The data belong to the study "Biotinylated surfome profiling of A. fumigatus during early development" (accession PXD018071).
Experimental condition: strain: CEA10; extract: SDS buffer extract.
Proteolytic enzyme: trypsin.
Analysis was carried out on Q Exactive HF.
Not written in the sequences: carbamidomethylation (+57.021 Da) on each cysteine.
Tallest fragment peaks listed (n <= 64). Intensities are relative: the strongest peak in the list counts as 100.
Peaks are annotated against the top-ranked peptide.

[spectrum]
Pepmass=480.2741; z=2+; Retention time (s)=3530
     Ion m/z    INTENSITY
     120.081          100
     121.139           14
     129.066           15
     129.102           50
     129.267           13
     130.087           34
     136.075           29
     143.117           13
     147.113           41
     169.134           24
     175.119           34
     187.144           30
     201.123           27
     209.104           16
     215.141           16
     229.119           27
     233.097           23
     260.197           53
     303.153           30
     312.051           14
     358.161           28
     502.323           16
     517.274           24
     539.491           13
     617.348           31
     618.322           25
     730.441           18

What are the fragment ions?
147.11 is y1 | 260.20 is y2 | 502.32 is y4 | 617.35 is y5 | 129.07 is b2 | 129.10 is y1-H2O | 130.09 is y1-NH3 | 358.16 is DIE internal

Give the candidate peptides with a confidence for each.
* AGTLDIEIK 99%

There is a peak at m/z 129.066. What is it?
mz=129.066; ion=b2; description=the first 2 residues (AG), charge 1+